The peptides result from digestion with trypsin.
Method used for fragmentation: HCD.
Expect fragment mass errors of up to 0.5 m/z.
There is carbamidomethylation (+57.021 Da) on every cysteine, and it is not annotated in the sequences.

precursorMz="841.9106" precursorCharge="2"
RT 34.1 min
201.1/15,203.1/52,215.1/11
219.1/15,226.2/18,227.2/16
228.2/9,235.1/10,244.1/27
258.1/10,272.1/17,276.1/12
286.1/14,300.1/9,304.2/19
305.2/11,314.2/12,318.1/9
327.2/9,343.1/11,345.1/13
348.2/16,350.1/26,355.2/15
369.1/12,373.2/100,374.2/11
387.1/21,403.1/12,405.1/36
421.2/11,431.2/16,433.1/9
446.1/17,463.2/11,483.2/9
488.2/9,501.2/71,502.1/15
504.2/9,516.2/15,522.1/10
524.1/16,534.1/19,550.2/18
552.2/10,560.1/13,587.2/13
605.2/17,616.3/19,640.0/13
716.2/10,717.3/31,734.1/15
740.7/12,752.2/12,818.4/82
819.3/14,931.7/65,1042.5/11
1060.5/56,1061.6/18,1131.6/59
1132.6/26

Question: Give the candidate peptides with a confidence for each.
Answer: TTSDFAEITTDKPEK (prob. 0.99)

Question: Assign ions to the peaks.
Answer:
- 203.1: b2
- 258.1: y2-H2O
- 272.1: b3-H2O
- 276.1: y2
- 373.2: y3
- 374.2: y3+i
- 387.1: b4-H2O
- 405.1: b4
- 483.2: y4-H2O
- 501.2: y4
- 502.1: y4+i
- 534.1: b5-H2O
- 552.2: b5
- 605.2: b6-H2O
- 616.3: y5
- 640.0: y11²⁺
- 717.3: y6
- 818.4: y7
- 819.3: y7+i
- 931.7: y8
- 1042.5: y9-H2O
- 1060.5: y9
- 1061.6: y9+i
- 1131.6: y10
- 1132.6: y10+i

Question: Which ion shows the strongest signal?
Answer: It is y3 at m/z 373.2: the last 3 residues (PEK), charge 1+.

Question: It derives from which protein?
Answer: Large ribosomal subunit protein uL2 (rplB, P42919), residues 17 to 31.

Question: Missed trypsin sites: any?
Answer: Zero missed sites.

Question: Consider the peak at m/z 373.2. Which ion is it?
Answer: That's y3 at m/z 373.2, in other words the last 3 residues (PEK), charge 1+.